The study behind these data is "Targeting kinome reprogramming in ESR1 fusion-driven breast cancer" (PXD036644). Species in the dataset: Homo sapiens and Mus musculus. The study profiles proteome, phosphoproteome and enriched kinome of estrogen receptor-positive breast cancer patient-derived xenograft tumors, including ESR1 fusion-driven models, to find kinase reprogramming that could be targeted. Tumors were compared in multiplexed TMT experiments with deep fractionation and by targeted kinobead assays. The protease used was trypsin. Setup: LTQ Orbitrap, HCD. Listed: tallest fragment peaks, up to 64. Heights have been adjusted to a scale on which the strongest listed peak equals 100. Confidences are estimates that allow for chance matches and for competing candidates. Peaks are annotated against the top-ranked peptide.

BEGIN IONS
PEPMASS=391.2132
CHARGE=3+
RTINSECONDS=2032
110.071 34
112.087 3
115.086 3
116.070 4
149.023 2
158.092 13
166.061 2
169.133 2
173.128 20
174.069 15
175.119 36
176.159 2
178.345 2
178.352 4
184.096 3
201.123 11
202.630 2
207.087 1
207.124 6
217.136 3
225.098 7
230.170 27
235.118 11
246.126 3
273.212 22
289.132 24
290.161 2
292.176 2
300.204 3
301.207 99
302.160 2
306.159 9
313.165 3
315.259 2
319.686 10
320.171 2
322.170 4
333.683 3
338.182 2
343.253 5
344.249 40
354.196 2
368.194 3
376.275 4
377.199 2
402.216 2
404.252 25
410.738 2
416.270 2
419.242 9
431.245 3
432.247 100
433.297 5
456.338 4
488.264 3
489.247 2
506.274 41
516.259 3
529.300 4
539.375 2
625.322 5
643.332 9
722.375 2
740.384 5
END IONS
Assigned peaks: y1 (175.12), y2 (306.16), y3 (419.24), y4 (506.27), y5 (643.33), y5++ (322.17), y6 (740.38), b1 (301.21), b2 (432.25), b3 (529.30), b4++ (333.68), b5++ (377.20), y1-NH3 (158.09), y2-NH3 (289.13), y3-NH3 (402.22), y4-H2O (488.26), y4-NH3 (489.25), y5-H2O (625.32), y5-H2O++ (313.17), y6-H2O (722.38), b5-H2O++ (368.19), a1 (273.21), a2 (404.25), int. SI-CO (173.13), int. SI (201.12), int. HS-H2O (207.09), int. PH-CO (207.12), int. HS (225.10), int. PH (235.12), int. HSI-H2O (320.17), int. HSI (338.18), imm(H) (110.07), imm(R-NH3) (112.09), intact tag (230.17)
Candidate peptides:
1. [TMT6plex]-AMPHSIMR, probability 99%
Modifications: a TMT 6/10/11-plex tag on the N-terminus
Calculated mass: 1170.6205 Da
Error: -2.3 ppm
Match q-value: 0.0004
Neutral mass: 1170.618 Da